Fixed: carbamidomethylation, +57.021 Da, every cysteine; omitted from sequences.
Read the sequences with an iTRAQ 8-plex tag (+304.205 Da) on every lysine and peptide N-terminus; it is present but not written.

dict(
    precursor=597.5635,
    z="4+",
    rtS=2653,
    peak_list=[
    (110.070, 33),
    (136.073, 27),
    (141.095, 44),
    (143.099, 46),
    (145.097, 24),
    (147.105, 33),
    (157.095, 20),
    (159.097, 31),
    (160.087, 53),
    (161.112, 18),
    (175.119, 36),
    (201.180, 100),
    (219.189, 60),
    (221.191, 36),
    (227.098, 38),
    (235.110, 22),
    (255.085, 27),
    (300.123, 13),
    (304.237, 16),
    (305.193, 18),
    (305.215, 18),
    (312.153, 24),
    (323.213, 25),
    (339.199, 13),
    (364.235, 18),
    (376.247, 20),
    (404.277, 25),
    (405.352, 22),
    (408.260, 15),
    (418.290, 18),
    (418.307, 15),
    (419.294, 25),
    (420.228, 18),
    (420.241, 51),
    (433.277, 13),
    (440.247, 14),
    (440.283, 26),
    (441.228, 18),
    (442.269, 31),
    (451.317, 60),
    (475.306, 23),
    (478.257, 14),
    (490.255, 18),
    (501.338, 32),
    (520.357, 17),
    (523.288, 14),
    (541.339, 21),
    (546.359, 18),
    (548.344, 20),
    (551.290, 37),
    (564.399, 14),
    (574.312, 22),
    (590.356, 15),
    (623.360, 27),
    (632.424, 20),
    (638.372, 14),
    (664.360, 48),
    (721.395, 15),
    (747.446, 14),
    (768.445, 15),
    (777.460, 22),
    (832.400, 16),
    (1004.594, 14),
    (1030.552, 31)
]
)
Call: HVINFDLPSDIEEYVHR
Reliability: strong
Mods: only the fixed ones
Calculated mass: 2386.2224 Da
Intensity explained: 16%
Bonds covered: 7 of 16
Precursor neutral mass: 2386.225 Da
Residues the ladder does not order: I3-D6, L7-S9, D10-I11, Y14-H16
Interpreted peaks: 110.070: immonium H, 136.073: immonium Y, 175.119: y1, 442.269: b1, 541.339: b2, 574.312: y4, 664.360: b9^2, 832.400: y6, 1030.552: b6

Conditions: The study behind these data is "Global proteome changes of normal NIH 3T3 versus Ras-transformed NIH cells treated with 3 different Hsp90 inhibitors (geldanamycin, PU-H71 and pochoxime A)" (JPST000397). Sample: Mus musculus. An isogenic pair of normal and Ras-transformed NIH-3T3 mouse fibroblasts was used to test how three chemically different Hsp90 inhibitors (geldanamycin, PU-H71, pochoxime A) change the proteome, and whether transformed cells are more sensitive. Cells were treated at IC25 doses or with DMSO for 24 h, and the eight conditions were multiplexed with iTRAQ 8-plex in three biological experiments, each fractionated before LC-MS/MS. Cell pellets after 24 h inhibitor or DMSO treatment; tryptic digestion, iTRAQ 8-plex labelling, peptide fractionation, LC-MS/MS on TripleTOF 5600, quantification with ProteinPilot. Conditions of this sample: material: cultured fibroblast cells; time: 24 h treatment; medium: DMEM with 10% fetal bovine serum; mixed in run: normal NIH-3T3 and Ras-transformed NIH-3T3 cells treated with vehicle (DMSO), geldanamycin, PU-H71 or pochoxime A. Protein cleavage by trypsin. Instrument: TripleTOF 5600.